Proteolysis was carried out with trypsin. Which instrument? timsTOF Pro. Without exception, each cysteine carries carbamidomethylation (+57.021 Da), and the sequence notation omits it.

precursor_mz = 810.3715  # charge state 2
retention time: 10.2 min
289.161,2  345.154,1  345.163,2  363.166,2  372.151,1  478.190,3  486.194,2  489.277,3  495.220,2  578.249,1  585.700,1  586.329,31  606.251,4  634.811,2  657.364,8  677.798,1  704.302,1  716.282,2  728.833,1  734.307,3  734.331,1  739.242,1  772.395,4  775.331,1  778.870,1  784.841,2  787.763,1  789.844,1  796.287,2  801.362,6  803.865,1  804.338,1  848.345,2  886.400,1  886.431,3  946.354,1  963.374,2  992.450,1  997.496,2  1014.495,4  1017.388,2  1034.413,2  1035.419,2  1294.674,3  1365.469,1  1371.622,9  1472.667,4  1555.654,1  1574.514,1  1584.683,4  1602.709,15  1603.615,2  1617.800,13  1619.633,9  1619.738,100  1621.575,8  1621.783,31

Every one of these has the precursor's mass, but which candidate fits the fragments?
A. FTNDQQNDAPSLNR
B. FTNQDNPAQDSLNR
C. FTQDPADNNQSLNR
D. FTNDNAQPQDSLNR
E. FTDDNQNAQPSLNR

FTNDQQNDAPSLNR (A). Matched b and y ion counts: 16 for A, 7 for B, 5 for C, 6 for D and 6 for E.

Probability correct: 0.99
Peak assignments: 1619.738 -> parent; 586.329 -> y5; 1371.622 -> y12; 657.364 -> y6; 801.362 -> parent-H2O^2+; 772.395 -> y7; 606.251 -> b5; 1472.667 -> y13; 1014.495 -> y9; 734.307 -> b6; 489.277 -> y4; 886.431 -> y8; 478.190 -> b4; 289.161 -> y2; 963.374 -> b8; 1017.388 -> b9-NH3; 1035.419 -> b9 isotope; 363.166 -> b3; 1034.413 -> b9; 486.194 -> internal NDQQ; 848.345 -> b7; 372.151 -> internal DQQ; 345.154 -> b3-H2O; 677.798 -> y12-NH3^2+; 946.354 -> b8-NH3